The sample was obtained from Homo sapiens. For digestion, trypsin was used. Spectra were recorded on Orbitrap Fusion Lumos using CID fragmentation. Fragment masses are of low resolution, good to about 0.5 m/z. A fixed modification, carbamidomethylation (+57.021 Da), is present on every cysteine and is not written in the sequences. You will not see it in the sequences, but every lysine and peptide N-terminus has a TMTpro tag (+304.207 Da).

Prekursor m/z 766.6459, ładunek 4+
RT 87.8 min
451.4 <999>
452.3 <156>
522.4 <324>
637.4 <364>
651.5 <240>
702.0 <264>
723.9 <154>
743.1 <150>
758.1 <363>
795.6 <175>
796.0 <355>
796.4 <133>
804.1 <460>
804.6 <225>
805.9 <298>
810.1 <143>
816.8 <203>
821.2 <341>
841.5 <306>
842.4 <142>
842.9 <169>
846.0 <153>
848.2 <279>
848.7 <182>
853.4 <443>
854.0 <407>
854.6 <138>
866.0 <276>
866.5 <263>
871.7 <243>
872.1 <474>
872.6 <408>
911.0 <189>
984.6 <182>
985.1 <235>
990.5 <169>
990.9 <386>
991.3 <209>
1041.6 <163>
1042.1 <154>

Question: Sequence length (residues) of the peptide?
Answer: Its length is 20 residues.

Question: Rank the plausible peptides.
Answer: ETGSSKGFGFVDFNSEEDAK [99%]

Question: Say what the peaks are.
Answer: y1 451.4 | y2 522.4 | y3 637.4 | y16+++ 796.0 | b8++ 702.0 | b10++ 804.1 | b11++ 853.4 | b12++ 911.0 | b13++ 984.6 | b14++ 1041.6 | y1 isotope 452.3

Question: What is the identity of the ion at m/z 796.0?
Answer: At m/z 796.0: y16+++, corresponding to the last 16 residues (SKGFGFVDFNSEEDAK), charge 3+.

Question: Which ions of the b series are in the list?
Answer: b8, b10, b11, b12, b13 and b14.

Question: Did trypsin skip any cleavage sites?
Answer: After K6; 1 in total.